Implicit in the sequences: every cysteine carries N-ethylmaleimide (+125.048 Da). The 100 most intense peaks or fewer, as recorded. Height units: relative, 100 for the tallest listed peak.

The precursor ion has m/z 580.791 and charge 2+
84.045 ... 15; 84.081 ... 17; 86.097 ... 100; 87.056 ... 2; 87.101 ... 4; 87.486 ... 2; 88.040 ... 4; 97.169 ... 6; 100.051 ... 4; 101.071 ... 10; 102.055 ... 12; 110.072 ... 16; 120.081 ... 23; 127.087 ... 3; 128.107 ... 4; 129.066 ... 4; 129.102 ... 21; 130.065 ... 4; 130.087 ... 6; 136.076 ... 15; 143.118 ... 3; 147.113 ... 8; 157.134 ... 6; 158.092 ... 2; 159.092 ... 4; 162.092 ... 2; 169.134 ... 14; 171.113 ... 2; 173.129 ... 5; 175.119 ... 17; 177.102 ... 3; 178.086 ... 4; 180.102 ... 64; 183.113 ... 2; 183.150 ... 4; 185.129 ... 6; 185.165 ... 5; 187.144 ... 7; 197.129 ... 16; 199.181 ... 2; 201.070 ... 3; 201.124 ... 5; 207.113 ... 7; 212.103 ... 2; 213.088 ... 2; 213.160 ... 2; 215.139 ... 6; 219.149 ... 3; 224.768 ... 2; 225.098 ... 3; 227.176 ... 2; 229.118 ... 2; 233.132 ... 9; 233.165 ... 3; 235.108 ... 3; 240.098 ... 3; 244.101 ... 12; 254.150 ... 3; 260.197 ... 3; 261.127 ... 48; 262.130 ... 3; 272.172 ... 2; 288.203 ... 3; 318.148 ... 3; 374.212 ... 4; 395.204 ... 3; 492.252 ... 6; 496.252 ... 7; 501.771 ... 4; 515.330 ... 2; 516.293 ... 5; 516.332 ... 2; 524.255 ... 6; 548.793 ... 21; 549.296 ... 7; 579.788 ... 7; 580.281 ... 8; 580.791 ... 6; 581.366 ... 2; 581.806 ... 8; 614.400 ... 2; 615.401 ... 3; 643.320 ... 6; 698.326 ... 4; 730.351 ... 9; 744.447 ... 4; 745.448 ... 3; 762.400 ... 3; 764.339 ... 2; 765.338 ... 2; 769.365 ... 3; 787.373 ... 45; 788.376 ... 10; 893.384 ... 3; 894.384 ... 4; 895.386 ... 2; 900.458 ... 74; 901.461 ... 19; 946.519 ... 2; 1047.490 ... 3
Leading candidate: LM[+15.9949]LGSFTGYR (high)
Modified residues: oxidation on M2; Elemental formula: C52H81N13O15S; Calculated mass: 1159.5696 Da; Share of listed intensity explained: 55%; Backbone bonds with an ion: 8 of 9; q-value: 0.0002; Protein's organism: Drosophila melanogaster; Order taken from the database: G8-Y9
Peak labels:
86.097: L/I immonium
87.101: L/I immonium+i
120.081: F immonium
136.076: Y immonium
143.118: int. LG-28
158.092: y1-17
171.113: int. LG
175.119: y1
197.129: b2-64
207.113: int. SF-28
233.132: a2
235.108: int. SF
261.127: b2
262.130: b2+i
318.148: int. M[+15.9949]LG
374.212: b3
395.204: y3
492.252: y9-64(2+)
496.252: y4
524.255: y9(2+)
548.793: precursor-64(2+)
549.296: precursor-64(2+)+i
580.791: precursor(2+)
643.320: y5
730.351: y6
769.365: y7-18
787.373: y7
788.376: y7+i
900.458: y8
901.461: y8+i
1047.490: y9

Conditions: The biological material was derived from Drosophila melanogaster. Digestion enzyme: trypsin. Instrument and fragmentation method: Q Exactive Plus, HCD.